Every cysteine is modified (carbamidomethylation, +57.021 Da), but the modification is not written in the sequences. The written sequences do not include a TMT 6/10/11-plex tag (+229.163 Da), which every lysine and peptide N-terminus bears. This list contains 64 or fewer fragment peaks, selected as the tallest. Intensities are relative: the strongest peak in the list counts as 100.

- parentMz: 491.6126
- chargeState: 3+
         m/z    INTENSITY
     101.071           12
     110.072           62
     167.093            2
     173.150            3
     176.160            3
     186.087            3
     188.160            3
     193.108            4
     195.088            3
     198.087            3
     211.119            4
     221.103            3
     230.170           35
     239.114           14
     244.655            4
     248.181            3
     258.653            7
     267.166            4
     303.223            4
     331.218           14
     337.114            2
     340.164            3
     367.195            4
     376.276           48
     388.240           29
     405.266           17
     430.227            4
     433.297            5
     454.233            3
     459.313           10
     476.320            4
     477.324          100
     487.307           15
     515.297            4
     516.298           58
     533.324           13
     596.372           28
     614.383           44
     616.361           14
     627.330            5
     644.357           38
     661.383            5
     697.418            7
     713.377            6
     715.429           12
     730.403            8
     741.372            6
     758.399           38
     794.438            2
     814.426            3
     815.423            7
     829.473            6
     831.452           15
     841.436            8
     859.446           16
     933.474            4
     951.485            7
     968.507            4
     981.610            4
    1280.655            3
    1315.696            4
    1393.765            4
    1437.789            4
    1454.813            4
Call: TGQQNTHTK
ID confidence: confident
Elemental formula: C56[13C]8H107N17[15N]2O20; Monoisotopic mass: 1471.8149 Da; Precursor error: +0.7 ppm; Bonds covered: 8 of 8; Organism: Homo sapiens
Fragment assignments:
376.276 y1
477.324 y2
614.383 y3
715.429 y4
829.473 y5
331.218 b1
388.240 b2
516.298 b3
644.357 b4
758.399 b5
859.446 b6
459.313 y2-H2O
596.372 y3-H2O
697.418 y4-H2O
627.330 b4-NH3
741.372 b5-NH3
841.436 b6-H2O
303.223 a1
616.361 a4
730.403 a5
831.452 a6
186.087 internal GQ
211.119 internal TH-CO
221.103 internal TH-H2O
239.114 internal TH
340.164 internal THT
101.071 imm(Q)
110.072 imm(H)
230.170 whole tag

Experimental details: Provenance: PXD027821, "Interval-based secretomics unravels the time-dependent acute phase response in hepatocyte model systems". The sample under study is from Homo sapiens. Recorded for this sample: material: secretome (cell culture supernatant). Protein cleavage by trypsin. Data were collected on Q Exactive.